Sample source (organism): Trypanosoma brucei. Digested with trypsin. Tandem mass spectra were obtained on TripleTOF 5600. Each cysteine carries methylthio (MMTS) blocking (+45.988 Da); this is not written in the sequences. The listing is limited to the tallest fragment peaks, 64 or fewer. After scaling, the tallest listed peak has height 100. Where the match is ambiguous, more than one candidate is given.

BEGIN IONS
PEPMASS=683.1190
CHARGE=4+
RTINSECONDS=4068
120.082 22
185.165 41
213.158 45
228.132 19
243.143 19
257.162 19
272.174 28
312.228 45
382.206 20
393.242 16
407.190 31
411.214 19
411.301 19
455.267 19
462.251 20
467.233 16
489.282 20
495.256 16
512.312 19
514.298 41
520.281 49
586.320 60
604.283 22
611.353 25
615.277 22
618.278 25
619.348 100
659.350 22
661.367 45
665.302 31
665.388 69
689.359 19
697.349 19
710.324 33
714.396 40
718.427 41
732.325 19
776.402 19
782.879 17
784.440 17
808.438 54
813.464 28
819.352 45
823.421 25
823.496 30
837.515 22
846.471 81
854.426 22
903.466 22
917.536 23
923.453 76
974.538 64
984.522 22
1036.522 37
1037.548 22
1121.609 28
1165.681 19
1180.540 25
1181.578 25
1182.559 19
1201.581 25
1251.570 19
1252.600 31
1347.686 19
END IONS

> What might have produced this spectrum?
VIVVGGGLAGLSAAIEAAGCGAQVVLMEK - secure

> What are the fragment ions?
- 407.190: y3 +MEK
- 520.281: y4 +L
- 619.348: y5 +V
- 718.427: y6 +V
- 846.471: y7 +Q
- 917.536: y8 +A
- 974.538: y9 +G
- 1180.540: y11 +GC
- 1251.570: y12 +A
- 782.879: y15^2+ +IEA
- 213.158: b2 +VI
- 312.228: b3 +V
- 411.301: b4 +V
- 823.496: b10
- 1165.681: b14
- 185.165: a2
- 228.132: int GGL

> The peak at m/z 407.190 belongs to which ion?
The identity of the m/z 407.190 peak is y3: the last 3 residues (MEK), charge 1+.